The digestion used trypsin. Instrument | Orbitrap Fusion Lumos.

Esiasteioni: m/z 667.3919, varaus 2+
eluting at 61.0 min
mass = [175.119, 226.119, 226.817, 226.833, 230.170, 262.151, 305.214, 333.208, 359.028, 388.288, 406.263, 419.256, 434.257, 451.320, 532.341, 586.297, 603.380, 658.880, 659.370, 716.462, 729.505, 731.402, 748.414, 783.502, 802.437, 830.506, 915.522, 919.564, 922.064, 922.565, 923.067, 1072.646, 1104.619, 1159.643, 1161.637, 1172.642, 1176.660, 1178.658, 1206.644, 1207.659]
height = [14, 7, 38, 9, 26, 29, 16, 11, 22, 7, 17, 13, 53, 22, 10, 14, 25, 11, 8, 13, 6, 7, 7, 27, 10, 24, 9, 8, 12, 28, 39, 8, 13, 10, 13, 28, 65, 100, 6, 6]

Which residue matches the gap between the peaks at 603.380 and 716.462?
For a gap of 113.082, the match is leucine or isoleucine (L/I), with residue mass 113.084.

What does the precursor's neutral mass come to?
1332.769 Da, where the mass equals 2 times (m/z − 1.00728).

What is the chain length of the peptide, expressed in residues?
The peptide has 9 residues.

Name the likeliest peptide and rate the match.
[TMTpro]-NLALNIESR (99%)

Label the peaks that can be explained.
m/z 175.119: y1
m/z 262.151: y2
m/z 731.402: y6
m/z 802.437: y7
m/z 915.522: y8
m/z 419.256: b1
m/z 532.341: b2
m/z 603.380: b3
m/z 716.462: b4
m/z 830.506: b5
m/z 658.880: precursor-NH3++
m/z 305.214: whole tag

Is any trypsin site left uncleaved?
No.

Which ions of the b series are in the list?
b1, b2, b3, b4 and b5.